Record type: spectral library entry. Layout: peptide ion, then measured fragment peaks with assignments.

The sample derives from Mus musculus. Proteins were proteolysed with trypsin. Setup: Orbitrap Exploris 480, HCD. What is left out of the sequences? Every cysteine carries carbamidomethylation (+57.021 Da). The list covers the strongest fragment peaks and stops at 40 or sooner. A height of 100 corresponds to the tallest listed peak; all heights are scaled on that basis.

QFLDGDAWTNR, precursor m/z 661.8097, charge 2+
120.081 19 imm. F
129.102 10
136.076 41
175.119 13 y_1
229.118 17 internal-LD
230.129 24
231.112 31
248.138 51 a_2
249.161 67
258.124 27 b_2-H2O
276.134 26 b_2
277.156 30
289.162 10 y_2
348.192 30
371.205 9 b_3-H2O
372.193 17 b_3-NH3
389.220 12 b_3
390.211 32 y_3
486.235 15 b_4-H2O
576.288 30 y_4
634.440 9
644.298 9
647.326 54 y_5
652.804 89 parent-H2O++
658.278 10 b_6-H2O
759.457 9
762.352 14 y_6
765.399 30
779.417 13
819.374 76 y_7
860.502 13
864.465 48
916.399 10
934.401 100 y_8
977.547 23
1023.562 10
1047.487 80 y_9
1048.575 80
1049.507 14
1194.563 12 y_10
Confidence: very strong, 99%

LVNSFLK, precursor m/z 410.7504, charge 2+
110.071 8
120.081 26 imm. F
129.102 7 y_1-H2O
130.086 4 y_1-NH3
143.118 13
147.113 12 y_1
155.118 5
157.134 20
159.092 6
169.134 9
171.113 7
175.119 6
183.149 5
185.132 15
185.165 100 a_2
197.129 9
201.123 4
202.082 5 internal-NS
211.145 9
213.160 19 b_2
241.082 6
246.127 11
254.149 5
260.197 14 y_2
297.155 8
311.171 12
331.140 6 internal-NSF-H2O
349.150 23 internal-NSF
382.244 7
407.267 6 y_3
428.262 6
462.236 5 internal-NSFL
494.300 13 y_4
547.300 16
564.288 10
591.313 12 y_5-NH3
608.340 95 y_5
619.313 6
635.325 14
707.409 52 y_6
Confidence: very strong, 99%

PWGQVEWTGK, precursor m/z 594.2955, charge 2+
110.071 38
120.081 100
125.071 13
129.103 12 y_1-H2O
136.076 13
147.112 6 y_1
159.092 8 imm. W
175.119 10
191.118 65
204.135 8 y_2
219.113 10
235.119 13
256.145 17 a_2
284.139 10 b_2
285.137 7
305.182 6 y_3
350.146 12
395.205 16
469.221 6 b_4
523.264 12
562.741 7
588.274 11
627.268 12
636.802 24
650.631 10
695.347 12
715.321 8
721.329 10
734.313 11
743.361 7
744.358 10
810.375 20
833.383 9
890.368 10
904.453 30 y_8
906.913 9
909.442 27
961.432 7
1038.485 29
1090.533 13 y_9
Confidence: very strong, 99%

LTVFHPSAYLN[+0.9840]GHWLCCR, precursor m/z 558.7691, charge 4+
110.071 86 imm. H
120.081 36 imm. F
129.102 26
136.076 38 imm. Y
147.113 35
157.134 45
185.129 24
187.143 39 a_2
201.124 30 internal-TV
207.113 43 internal-AY-CO
215.140 29 b_2
235.107 31 internal-AY
261.124 34
285.135 30 internal-FH
345.213 77
374.207 37
473.278 30
530.298 29
591.265 34 y_14+++
608.265 28 y_4
632.320 36
643.389 25
644.370 26
669.291 26
673.313 46 y_16+++
689.366 23
706.997 33 y_17+++
725.824 45 y_11++
745.411 31
745.911 36
769.350 42 y_12++
772.427 47
794.346 46 y_5
802.367 25
817.863 100 y_13++
819.380 26
856.528 36
860.399 31
882.441 25
1103.444 35 y_8
Confidence: strong, 90%

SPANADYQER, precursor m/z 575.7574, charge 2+
110.071 54
129.102 25
130.087 8
147.113 16
157.097 11 a_2
173.128 10
175.119 6 y_1
185.092 11 b_2
193.109 22
201.124 8
218.150 8
227.102 8
241.112 8
244.165 30
256.130 7 b_3
269.106 27
323.207 6
341.218 100
379.154 8
397.162 7
532.244 11 y_9++
566.756 13 parent-H2O++
567.239 11
582.245 26
595.285 9 y_4
710.309 9 y_5
781.347 18 y_6
791.341 6
792.318 6
808.340 27
809.343 44
864.441 5
880.453 9
881.455 21
895.393 18 y_7
906.400 7
949.481 6
966.428 15 y_8
1012.494 19
1021.434 16
Confidence: strong, 90%

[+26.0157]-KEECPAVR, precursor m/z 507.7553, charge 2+
110.071 9
110.096 9
127.123 7 a_1
129.102 13
136.076 15
147.113 4
155.118 15 b_1
173.128 6
175.119 14 y_1
180.102 4
199.108 6
201.124 8
227.103 6
235.145 8
239.140 3
284.161 6 b_2
388.194 5
408.696 64
442.275 8 y_4
452.213 4
461.248 5
486.237 7
487.744 5
490.239 4
498.759 4
499.243 100 parent-NH3++
574.777 6
590.289 15
594.370 4
602.306 9 y_5
631.319 8
719.333 16
731.349 25 y_6
740.362 3
742.311 4
756.354 7
775.382 6
816.384 21
860.393 25 y_7
889.372 4
Confidence: strong, 85%